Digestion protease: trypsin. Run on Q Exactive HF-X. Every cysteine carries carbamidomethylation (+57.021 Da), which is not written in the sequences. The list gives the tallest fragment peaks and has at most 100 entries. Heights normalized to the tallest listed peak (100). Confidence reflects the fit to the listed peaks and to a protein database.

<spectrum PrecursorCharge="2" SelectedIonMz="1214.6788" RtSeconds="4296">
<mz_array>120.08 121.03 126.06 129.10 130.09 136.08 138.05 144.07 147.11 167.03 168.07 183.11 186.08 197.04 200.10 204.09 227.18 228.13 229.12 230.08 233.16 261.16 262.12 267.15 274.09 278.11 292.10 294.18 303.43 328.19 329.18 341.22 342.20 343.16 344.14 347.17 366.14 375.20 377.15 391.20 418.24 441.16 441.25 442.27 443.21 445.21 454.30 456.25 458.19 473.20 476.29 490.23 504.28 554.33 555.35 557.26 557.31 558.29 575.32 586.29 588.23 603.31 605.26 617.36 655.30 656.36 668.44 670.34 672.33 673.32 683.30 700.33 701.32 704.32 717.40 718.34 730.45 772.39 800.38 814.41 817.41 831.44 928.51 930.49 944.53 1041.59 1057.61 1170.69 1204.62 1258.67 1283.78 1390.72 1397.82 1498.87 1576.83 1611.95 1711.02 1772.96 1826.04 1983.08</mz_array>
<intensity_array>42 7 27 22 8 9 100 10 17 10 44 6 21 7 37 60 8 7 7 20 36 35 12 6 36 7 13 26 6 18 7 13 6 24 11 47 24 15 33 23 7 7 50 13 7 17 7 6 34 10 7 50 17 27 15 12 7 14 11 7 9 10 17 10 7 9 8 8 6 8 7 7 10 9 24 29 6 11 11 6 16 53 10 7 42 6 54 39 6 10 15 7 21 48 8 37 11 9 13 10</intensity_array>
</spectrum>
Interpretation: LFNDLDVLTNLILLNYIFFK
Conf.: 99%
Modified residues: none
Elemental formula: C119H182N24O30
Theoretical neutral mass: 2427.3454 Da
Mass error: -1.0 ppm
Cleavages seen: 18 of 19
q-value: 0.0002
Neutral mass: 2427.343 Da
Annotation:
- 120.08: F immonium
- 129.10: y_1-H2O
- 130.09: y_1-NH3
- 136.08: Y immonium
- 147.11: y_1
- 227.18: internal LI
- 228.13: internal NL
- 229.12: internal DL
- 230.08: internal ND
- 233.16: a_2
- 261.16: b_2
- 262.12: internal FN
- 278.11: internal NY
- 294.18: y_2
- 328.19: internal LDV
- 329.18: internal LTN
- 341.22: internal NLI
- 343.16: internal NDL
- 344.14: internal DLD
- 375.20: b_3
- 377.15: internal FND
- 391.20: internal LNY
- 441.25: y_3
- 442.27: internal LTNL
- 443.21: internal DLDV
- 454.30: internal NLIL
- 458.19: internal NDLD
- 473.20: b_4-NH3
- 490.23: b_4
- 504.28: internal LLNY
- 554.33: y_4
- 575.32: a_5
- 586.29: b_5-NH3
- 603.31: b_5
- 700.33: b_6-H2O
- 701.32: b_6-NH3
- 717.40: y_5
- 718.34: b_6
- 800.38: b_7-NH3
- 814.41: y_6-NH3
- 817.41: b_7
- 831.44: y_6
- 930.49: b_8
- 944.53: y_7
- 1057.61: y_8
- 1170.69: y_9
- 1258.67: b_11
- 1283.78: y_10
- 1397.82: y_11
- 1498.87: y_12
- 1611.95: y_13
- 1711.02: y_14
- 1826.04: y_15